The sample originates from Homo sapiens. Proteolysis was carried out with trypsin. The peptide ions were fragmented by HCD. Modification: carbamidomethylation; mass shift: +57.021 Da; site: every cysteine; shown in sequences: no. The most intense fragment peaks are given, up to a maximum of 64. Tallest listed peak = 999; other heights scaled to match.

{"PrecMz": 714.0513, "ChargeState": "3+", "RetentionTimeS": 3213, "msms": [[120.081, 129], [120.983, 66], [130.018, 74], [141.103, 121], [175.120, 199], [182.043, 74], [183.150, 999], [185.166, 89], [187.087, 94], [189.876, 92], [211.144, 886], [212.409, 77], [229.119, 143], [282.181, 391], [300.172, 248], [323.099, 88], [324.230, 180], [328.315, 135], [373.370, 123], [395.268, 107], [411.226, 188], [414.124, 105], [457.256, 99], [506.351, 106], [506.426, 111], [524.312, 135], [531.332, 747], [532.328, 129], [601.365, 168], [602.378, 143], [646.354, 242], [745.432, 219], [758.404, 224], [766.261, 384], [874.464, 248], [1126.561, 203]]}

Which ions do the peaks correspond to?
y1 175.12, a2 183.15, b2 211.14, int(EV) 229.12, int(PLA) 282.18, b3 324.23, b4 395.27, int(PLAE) 411.23, b5 524.31, y5 531.33, y6 646.35, y7 745.43, y8 874.46

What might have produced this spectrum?
IPLAEWESRIAEVDASVVR (firm, 99%)

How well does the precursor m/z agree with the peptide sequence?
Error -0.2 ppm vs. calculated m/z 714.0514.

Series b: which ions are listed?
b2, b3, b4 and b5.

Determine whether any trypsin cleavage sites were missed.
The chain stayed uncut after R9, which makes 1.